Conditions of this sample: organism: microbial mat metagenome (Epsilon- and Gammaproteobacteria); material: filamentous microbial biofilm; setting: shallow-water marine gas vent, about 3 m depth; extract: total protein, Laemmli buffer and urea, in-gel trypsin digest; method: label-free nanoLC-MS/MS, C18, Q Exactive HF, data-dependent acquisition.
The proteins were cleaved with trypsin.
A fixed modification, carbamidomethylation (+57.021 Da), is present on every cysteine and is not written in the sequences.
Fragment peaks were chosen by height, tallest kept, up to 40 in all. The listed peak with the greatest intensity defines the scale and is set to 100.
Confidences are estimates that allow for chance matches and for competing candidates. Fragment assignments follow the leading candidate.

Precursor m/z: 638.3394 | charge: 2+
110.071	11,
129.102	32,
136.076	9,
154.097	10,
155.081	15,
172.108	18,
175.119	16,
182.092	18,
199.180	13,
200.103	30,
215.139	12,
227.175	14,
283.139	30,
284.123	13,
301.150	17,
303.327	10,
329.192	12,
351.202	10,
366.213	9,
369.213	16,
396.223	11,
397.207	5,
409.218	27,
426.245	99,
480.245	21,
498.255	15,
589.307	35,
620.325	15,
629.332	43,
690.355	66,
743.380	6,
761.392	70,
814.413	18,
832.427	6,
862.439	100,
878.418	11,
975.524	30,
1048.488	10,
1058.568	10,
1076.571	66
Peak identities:
y8	862.44
y4	426.25
y7	761.39
y6	690.36
y10	1076.57
prec-H2O²⁺	629.33
y5	589.31
y9	975.52
b2	200.10
b3-H2O	283.14
y4-NH3	409.22
a2	172.11
b2-H2O	182.09
b3	301.15
y1	175.12
int(PG)	155.08
b5-NH3	498.26
b3-NH3	284.12
int(TL)	215.14
y3	329.19
b4-H2O	396.22
y10-H2O	1058.57
imm(Y)	136.08
y7-H2O	743.38
b4-NH3	397.21
Hits:
- QATLTATYPPGR	99%
Mods: none | Chemical formula: C56H90N16O18 | Intensity explained: 79% | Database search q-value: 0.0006